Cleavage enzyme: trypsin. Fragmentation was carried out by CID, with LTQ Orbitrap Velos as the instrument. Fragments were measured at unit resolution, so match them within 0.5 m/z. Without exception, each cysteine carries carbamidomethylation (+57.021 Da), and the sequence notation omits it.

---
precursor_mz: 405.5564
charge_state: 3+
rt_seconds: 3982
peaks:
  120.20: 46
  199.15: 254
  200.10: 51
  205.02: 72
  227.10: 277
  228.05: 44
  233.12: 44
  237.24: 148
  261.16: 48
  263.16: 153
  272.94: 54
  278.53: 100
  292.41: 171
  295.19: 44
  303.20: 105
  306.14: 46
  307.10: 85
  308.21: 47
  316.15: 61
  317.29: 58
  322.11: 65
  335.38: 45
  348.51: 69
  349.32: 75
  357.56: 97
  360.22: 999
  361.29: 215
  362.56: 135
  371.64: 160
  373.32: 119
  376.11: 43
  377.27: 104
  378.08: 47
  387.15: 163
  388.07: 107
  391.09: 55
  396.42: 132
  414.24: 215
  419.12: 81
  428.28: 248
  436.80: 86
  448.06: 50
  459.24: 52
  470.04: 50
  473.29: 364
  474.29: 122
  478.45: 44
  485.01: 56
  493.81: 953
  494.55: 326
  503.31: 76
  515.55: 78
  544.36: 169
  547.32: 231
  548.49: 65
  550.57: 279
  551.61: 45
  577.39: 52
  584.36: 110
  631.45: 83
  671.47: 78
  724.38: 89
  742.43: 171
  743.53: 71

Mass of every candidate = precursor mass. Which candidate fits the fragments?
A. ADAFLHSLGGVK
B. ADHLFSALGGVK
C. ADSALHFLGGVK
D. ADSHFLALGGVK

B, peptide ADHLFSALGGVK. Matches among the b and y ions: 9 for A, 16 for B, 8 for C and 11 for D.

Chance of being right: 99%
Peak assignments:
303.20,y3
360.22,y4
473.29,y5
237.24,y5²⁺
544.36,y6
631.45,y7
316.15,y7²⁺
584.36,b5
742.43,b7
371.64,b7²⁺
428.28,b8²⁺
306.14,b3-H2O
724.38,b7-H2O
419.12,b4-H2O or b8-H2O²⁺
120.20,imm. F
361.29,y4 13C
474.29,y5 13C
743.53,b7 13C